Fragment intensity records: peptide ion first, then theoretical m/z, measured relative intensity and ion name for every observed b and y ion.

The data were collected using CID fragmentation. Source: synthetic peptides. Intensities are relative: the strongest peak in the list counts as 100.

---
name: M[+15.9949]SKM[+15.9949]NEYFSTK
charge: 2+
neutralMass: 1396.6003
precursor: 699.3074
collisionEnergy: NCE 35
mass: [235.075, 248.160, 323.166, 335.193, 363.170, 377.149, 387.687, 444.709, 458.681, 482.261, 510.205, 518.226, 532.215, 575.731, 582.274, 624.248, 625.790, 626.255, 645.324, 753.291, 774.367, 888.410, 916.354, 1035.445, 1063.422, 1150.454, 1163.540, 1250.572, 1251.502]
h: [6, 11, 1, 35, 10, 1, 2, 2, 4, 39, 7, 26, 2, 7, 100, 16, 27, 28, 84, 32, 13, 48, 29, 84, 32, 14, 13, 6, 15]
ion: ["b2", "y2", "y5 2+", "y3", "b3", "b6 2+", "y6 2+", "y7 2+", "b7 2+", "y4", "b4", "y8 2+", "b8 2+", "b9 2+", "y9 2+", "b5", "y10 2+", "b10 2+", "y5", "b6", "y6", "y7", "b7", "y8", "b8", "b9", "y9", "y10", "b10"]

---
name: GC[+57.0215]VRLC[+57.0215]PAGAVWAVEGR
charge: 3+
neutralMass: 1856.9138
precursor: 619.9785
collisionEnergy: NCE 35
mass: [175.119, 218.059, 232.140, 266.148, 293.660, 317.128, 359.188, 361.183, 373.675, 408.722, 422.202, 444.240, 457.720, 460.251, 472.751, 473.229, 486.231, 521.750, 531.289, 556.796, 571.284, 586.313, 636.811, 664.324, 693.353, 699.842, 717.368, 746.344, 749.376, 771.404, 813.898, 816.436, 820.938, 842.408, 843.396, 887.473, 914.434, 944.495, 971.455, 1015.532, 1042.492, 1112.585, 1141.561, 1272.615]
h: [1, 1, 6, 1, 1, 1, 12, 12, 2, 5, 1, 42, 6, 31, 2, 2, 17, 24, 28, 14, 100, 2, 1, 41, 1, 56, 53, 4, 20, 2, 27, 11, 1, 4, 1, 5, 2, 4, 10, 1, 5, 1, 7, 1]
ion: ["y1", "b2", "y2", "y5 2+", "b5 2+", "b3", "y6 2+", "y3", "b6 2+", "y7 2+", "b7 2+", "y8 2+", "b8 2+", "y4", "y9 2+", "b4", "b9 2+", "b10 2+", "y5", "y11 2+", "b11 2+", "b5", "y12 2+", "b12 2+", "y13 2+", "b13 2+", "y6", "b6", "b14 2+", "y14 2+", "b15 2+", "y7", "y15 2+", "b16 2+", "b7", "y8", "b8", "y9", "b9", "y10", "b10", "y11", "b11", "y12"]

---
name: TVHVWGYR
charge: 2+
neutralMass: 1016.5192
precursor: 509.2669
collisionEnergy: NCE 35
mass: [175.119, 201.123, 219.129, 291.145, 312.169, 338.182, 340.679, 395.204, 409.209, 422.211, 437.251, 458.743, 581.283, 623.330, 680.352, 817.410, 843.415, 916.479]
h: [1, 2, 1, 1, 1, 14, 1, 6, 100, 1, 9, 3, 30, 2, 22, 14, 1, 1]
ion: ["y1", "b2", "b4 2+", "y4 2+", "b5 2+", "y2", "y5 2+", "y3", "y6 2+", "b7 2+", "b4", "y7 2+", "y4", "b5", "y5", "y6", "b7", "y7"]

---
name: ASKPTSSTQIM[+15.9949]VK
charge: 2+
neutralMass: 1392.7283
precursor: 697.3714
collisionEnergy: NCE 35
mass: [246.181, 287.171, 368.207, 384.224, 393.217, 485.272, 501.267, 506.301, 554.289, 572.304, 574.784, 618.337, 624.319, 634.359, 659.336, 661.853, 735.407, 760.384, 822.439, 888.442, 909.471, 1001.526, 1010.519, 1107.571, 1148.562, 1235.666, 1247.630]
h: [1, 4, 1, 2, 3, 2, 2, 2, 10, 3, 3, 30, 9, 11, 8, 10, 5, 1, 8, 2, 7, 3, 4, 100, 2, 1, 6]
ion: ["y2", "b3", "y6 2+", "b4", "y3", "b5", "b10 2+", "y4", "y10 2+", "b6", "b11 2+", "y11 2+", "b12 2+", "y5", "b7", "y12 2+", "y6", "b8", "y7", "b9", "y8", "b10", "y9", "y10", "b11", "y11", "b12"]